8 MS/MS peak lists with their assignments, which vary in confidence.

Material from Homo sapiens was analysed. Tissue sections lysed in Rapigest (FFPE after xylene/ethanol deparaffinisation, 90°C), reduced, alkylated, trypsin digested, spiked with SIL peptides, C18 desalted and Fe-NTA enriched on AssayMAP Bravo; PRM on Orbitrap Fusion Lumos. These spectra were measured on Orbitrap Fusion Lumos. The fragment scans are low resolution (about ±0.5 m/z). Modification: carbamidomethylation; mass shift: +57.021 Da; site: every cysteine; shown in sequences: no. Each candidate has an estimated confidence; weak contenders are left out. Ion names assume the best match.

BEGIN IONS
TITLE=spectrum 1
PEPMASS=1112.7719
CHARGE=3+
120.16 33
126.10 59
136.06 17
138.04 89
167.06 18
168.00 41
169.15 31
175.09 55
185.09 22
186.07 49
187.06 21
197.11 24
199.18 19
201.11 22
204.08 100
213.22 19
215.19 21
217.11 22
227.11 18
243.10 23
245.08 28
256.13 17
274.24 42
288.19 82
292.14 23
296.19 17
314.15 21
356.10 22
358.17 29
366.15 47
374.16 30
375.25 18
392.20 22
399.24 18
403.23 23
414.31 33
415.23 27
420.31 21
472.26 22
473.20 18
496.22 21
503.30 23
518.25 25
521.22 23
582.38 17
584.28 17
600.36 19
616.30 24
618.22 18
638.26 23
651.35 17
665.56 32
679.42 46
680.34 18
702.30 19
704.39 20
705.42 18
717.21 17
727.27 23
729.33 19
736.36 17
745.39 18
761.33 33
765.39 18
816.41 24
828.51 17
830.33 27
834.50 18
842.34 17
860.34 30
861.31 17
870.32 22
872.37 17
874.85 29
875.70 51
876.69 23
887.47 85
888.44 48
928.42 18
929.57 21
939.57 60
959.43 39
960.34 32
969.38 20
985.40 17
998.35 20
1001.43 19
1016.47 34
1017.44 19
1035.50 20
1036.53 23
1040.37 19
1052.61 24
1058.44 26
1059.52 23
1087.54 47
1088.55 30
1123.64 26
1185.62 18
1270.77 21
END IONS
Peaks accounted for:
175.09: y1
288.19: y2
403.23: y3
518.25: y4
704.39: y6
761.33: y7
928.42: y8
985.40: y9
1185.62: y11
243.10: b2
358.17: b3
616.30: b5
745.39: b6
860.34: b7
959.43: b8
1058.44: b9
830.33: y8-H3PO4
1016.47: y10-H3PO4
1087.54: y11-H3PO4
727.27: b6-H2O
842.34: b7-H2O
1040.37: b9-H2O
215.19: a2
887.47: y9-H3PO4 or y16^2
120.16: imm F
861.31: b7 M+1
1017.44: y10-H3PO4 M+1
1088.55: y11-H3PO4 M+1
Candidate sequences:
- LEDEEEDVVIEDFEEDSEAEGS(+79.97)GGEDDIR (almost certain, 99%)
Mods: phosphorylation on S22
Matched intensity: 31%
Bonds covered: 16 of 28
Species: Homo sapiens
Residues whose order the peaks leave open: L1-E2, I10-E18, A19-E20, G24-E25

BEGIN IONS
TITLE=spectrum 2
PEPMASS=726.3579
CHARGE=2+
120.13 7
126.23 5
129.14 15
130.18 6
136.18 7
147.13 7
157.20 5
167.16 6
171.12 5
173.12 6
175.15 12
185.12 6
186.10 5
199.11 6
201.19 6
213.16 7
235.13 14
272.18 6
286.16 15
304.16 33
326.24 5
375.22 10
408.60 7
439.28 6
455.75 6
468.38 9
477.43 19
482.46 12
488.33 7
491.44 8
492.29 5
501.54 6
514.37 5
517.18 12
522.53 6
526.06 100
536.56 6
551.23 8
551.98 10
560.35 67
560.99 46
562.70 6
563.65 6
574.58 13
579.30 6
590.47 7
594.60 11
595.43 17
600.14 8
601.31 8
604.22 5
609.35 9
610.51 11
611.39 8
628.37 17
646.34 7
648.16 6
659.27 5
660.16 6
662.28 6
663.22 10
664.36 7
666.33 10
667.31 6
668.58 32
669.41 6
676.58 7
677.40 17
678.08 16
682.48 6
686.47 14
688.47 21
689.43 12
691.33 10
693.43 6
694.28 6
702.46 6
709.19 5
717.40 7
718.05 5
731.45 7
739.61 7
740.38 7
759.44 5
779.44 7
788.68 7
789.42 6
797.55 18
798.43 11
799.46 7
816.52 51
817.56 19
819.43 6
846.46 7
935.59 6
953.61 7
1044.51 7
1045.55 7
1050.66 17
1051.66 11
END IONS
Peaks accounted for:
175.15: y1
375.22: y3
488.33: y4
688.47: y6
816.52: y7
953.61: y8
477.43: y8^2
1050.66: y9
526.06: y9^2
609.35: y10^2
235.13: b2
157.20: y1-H2O
935.59: y8-H2O
560.35: y10-H3PO4^2
304.16: b3-H3PO4
666.33: b6-H3PO4
677.40: precursor-H3PO4^2
689.43: y6 M+1
817.56: y7 M+1
1051.66: y9 M+1
Candidate sequences:
- FSS(+79.97)PHQSLLSIR (almost certain, 99%)
Mods: phosphorylation on S3
Matched intensity: 40%
Bonds covered: 8 of 11
Species: Homo sapiens
Residues whose order the peaks leave open: F1-S2, S7-L8, S10-I11

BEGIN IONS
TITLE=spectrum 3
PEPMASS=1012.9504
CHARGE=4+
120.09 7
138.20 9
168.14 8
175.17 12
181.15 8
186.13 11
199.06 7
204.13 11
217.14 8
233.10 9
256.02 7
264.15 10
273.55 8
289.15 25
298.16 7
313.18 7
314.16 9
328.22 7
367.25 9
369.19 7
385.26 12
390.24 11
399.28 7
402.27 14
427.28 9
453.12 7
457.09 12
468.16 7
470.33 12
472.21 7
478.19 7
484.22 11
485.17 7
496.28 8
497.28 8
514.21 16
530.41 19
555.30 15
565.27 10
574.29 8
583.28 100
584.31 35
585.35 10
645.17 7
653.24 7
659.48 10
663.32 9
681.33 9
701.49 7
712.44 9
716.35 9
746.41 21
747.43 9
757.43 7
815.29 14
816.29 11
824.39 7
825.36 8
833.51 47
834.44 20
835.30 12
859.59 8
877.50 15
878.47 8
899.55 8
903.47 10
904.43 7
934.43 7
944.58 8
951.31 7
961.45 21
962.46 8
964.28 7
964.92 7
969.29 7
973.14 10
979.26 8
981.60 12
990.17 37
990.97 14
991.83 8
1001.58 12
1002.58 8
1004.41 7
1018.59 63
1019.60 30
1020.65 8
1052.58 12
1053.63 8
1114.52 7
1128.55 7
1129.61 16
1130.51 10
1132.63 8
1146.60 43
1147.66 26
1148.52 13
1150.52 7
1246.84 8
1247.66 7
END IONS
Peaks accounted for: -
Candidate sequences: unknown

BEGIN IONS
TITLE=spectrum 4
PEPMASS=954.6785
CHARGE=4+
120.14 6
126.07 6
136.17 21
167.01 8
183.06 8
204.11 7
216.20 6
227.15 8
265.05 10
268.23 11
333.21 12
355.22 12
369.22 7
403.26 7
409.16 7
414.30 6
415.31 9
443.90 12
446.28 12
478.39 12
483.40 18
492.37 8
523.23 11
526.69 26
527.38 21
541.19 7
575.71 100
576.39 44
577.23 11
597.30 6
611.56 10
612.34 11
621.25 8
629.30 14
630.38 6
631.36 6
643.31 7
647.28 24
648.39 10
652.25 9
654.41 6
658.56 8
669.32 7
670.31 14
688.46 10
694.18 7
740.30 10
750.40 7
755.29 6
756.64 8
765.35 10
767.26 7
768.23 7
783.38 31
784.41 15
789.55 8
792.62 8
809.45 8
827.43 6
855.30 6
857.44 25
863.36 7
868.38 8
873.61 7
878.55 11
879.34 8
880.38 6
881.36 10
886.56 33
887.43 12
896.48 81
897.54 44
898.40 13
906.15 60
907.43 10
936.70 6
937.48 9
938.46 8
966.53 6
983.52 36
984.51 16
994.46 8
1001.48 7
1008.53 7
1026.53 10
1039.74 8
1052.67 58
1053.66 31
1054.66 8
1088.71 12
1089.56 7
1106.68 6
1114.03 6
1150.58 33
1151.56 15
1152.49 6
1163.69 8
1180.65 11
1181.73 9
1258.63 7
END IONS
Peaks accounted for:
333.21: y3
446.28: y4
688.46: y6
789.55: y7
886.56: y8
443.90: y8^2
1150.58: y10
575.71: y10^2
611.56: y11^2
1088.71: y21^2
768.23: b7
881.36: b8
994.46: b9
478.39: y9-H3PO4^2
1052.67: y10-H3PO4
1180.65: y12-H3PO4
369.22: b4-H3PO4
541.19: b6-H3PO4
621.25: b6-H2O
670.31: b7-H3PO4
783.38: b8-H3PO4
863.36: b8-H2O
896.48: b9-H3PO4
1106.68: b11-H3PO4
1163.69: b12-H3PO4
740.30: a7
136.17: imm Y
784.41: b8-H3PO4 M+1
887.43: y8 M+1
897.54: b9-H3PO4 M+1
1053.66: y10-H3PO4 M+1
1151.56: y10 M+1
1181.73: y12-H3PO4 M+1
Candidate sequences:
- EGS(+79.97)LGDELLPLGYSEPEQQEGASAGAPS(+79.97)PTLELASR (almost certain, 98%)
Mods: phosphorylation on S3 and phosphorylation on S28
Matched intensity: 48%
Bonds covered: 11 of 35
Species: Homo sapiens
Residues whose order the peaks leave open: E1-E7, P10-E15, P16-G25, P27-S28, L31-E32, A34-R36

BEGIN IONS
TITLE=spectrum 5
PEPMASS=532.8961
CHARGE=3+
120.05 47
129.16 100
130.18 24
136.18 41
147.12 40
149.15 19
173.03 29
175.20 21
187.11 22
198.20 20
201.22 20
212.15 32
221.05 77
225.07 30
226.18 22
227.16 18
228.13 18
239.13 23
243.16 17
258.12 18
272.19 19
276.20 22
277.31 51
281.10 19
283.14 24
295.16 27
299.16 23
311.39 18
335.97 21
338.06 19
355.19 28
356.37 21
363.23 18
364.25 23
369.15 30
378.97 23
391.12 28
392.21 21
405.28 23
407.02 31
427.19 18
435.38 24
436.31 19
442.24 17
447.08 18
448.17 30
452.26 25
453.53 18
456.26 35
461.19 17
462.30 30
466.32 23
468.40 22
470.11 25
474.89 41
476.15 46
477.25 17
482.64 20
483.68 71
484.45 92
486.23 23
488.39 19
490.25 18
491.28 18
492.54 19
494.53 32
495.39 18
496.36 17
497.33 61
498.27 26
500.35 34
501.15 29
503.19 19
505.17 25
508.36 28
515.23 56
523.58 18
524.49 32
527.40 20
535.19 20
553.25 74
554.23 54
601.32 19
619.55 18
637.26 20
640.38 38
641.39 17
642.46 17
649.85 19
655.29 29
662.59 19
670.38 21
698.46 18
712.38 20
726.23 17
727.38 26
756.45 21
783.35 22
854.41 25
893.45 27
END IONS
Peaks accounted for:
147.12: y1
355.19: y3
456.26: y4
553.25: y5
277.31: y5^2
640.38: y6
727.38: y7
364.25: y7^2
448.17: y8^2
476.15: y9^2
129.16: y1-H2O
283.14: a2
500.35: precursor-H3PO4^3
120.05: imm F
136.18: imm Y
Candidate sequences:
- FYYTAGS(+79.97)SSPTHAK (less likely, 35%)
- FYY(+79.97)TAGSSSPTHAK (less likely, 30%)
- FY(+79.97)YTAGSSSPTHAK (less likely, 30%)
Same sequence; the site is what is uncertain.
Species: Homo sapiens

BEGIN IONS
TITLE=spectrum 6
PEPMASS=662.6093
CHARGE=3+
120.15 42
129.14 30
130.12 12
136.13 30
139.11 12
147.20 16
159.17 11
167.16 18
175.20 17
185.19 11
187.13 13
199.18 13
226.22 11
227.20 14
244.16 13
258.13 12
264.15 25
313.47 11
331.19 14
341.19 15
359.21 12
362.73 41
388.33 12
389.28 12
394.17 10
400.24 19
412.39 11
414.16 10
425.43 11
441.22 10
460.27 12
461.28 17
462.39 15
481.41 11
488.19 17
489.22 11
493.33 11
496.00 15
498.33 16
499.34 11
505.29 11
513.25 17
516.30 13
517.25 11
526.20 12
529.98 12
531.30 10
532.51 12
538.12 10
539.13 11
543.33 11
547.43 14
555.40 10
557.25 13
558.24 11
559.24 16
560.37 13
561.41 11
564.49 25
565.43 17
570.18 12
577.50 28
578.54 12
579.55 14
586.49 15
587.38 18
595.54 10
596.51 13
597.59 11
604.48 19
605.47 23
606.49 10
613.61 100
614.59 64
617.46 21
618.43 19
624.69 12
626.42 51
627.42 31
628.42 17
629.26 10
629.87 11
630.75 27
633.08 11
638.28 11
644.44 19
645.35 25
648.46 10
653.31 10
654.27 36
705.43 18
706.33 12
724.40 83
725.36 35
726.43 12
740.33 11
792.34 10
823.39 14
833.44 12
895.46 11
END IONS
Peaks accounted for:
147.20: y1
498.33: y4
724.40: y6
362.73: y6^2
823.39: y7
244.16: b2
359.21: b3
577.50: b5
792.34: b7
626.42: y6-H3PO4
331.19: y3 or a3
705.43: b6 or y13^2
120.15: imm F
578.54: b5 M+1
725.36: y6 M+1
Candidate sequences:
- ENDFAQSGQDAVPES(+79.97)PSK (highly likely, 90%)
- ENDFAQSGQDAVPESPS(+79.97)K (less likely, 5%)
Same sequence; the site is what is uncertain.
Mods: phosphorylation on S15
Matched intensity: 23%
Bonds covered: 8 of 17
Species: Homo sapiens
Residues whose order the peaks leave open: E1-N2, F4-A5, Q6-S7, G8-A11, P13-E14, S15-S17

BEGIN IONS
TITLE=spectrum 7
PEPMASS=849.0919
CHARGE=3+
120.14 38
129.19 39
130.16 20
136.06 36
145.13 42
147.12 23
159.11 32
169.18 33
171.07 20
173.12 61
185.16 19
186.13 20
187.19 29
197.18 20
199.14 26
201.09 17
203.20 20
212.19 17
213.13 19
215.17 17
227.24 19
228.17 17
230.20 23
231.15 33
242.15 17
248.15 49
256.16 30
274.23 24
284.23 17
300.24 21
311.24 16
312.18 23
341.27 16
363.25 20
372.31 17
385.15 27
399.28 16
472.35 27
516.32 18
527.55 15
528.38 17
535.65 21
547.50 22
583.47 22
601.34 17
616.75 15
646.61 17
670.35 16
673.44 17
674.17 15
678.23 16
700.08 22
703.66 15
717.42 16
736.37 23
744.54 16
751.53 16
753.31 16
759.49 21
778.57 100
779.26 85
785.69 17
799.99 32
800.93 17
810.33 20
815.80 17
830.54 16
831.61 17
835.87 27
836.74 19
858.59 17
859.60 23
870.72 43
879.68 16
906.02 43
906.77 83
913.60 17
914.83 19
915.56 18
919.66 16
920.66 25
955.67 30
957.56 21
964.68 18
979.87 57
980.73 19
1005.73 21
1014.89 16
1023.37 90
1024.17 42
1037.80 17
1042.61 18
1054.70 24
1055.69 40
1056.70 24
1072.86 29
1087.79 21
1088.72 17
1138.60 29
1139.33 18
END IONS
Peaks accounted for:
147.12: y1
248.15: y2
363.25: y3
547.50: y5
717.42: y7
913.60: y9
673.44: y12^2
778.57: y14^2
919.66: y16^2
173.12: b2
914.83: b16^2
129.19: y1-H2O
870.72: y16-H3PO4^2
256.16: b3-H2O
385.15: b4-H2O
145.13: a2
274.23: b3 or y5^2
906.02: y17-H3PO4^2 or b16-H2O^2
120.14: imm F
136.06: imm Y
Candidate sequences:
- TATESFAS(+79.97)DPILYRPVAVALDTK (highly likely, 90%)
- TATES(+79.97)FASDPILYRPVAVALDTK (less likely, 5%)
Same sequence; the site is what is uncertain.
Mods: phosphorylation on S8
Matched intensity: 27%
Bonds covered: 10 of 22
Species: Homo sapiens
Residues whose order the peaks leave open: T1-A2, T3-A7, S8-D9, P10-I11, L12-R14, P15-V16, A17-V18, A19-L20

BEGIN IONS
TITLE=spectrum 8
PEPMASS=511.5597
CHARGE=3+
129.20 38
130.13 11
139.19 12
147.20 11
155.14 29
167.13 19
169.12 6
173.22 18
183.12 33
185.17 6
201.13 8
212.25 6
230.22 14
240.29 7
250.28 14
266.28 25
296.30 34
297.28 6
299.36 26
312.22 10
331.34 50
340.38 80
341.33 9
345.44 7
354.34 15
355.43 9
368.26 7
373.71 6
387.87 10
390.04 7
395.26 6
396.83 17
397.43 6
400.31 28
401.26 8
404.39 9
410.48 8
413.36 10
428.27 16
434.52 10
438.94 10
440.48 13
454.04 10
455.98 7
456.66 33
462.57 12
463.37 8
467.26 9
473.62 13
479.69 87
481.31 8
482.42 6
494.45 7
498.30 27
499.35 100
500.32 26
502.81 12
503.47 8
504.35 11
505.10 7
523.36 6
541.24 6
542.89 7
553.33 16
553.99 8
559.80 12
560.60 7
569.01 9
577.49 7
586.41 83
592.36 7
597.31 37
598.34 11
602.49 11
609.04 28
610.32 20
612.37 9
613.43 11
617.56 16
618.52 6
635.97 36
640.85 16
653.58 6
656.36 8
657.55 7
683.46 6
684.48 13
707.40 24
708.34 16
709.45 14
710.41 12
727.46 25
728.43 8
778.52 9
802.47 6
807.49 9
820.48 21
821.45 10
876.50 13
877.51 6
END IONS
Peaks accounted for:
147.20: y1
331.34: y3
498.30: y4
597.31: y5
807.49: y7
404.39: y7^2
201.13: b2
129.20: y1-H2O
400.31: y4-H3PO4
499.35: y5-H3PO4
876.50: y8-H3PO4
653.58: y12-H3PO4^2
183.12: b2-H2O
312.22: b3-H2O
541.24: b5-H2O
173.22: a2
401.26: y4-H3PO4 M+1
500.32: y5-H3PO4 M+1
598.34: y5 M+1
877.51: y8-H3PO4 M+1
Candidate sequences:
- EAETKS(+79.97)PLVS(+79.97)PSK (highly likely, 85%)
- EAETKS(+79.97)PLVSPS(+79.97)K (less likely, 5%)
- EAET(+79.97)KSPLVS(+79.97)PSK (less likely, 5%)
Same sequence; the site is what is uncertain.
Mods: phosphorylation on S6 and phosphorylation on S10
Matched intensity: 28%
Bonds covered: 6 of 12
Species: Homo sapiens
Residues whose order the peaks leave open: E1-A2, E3-S6, P7-L8, P11-S12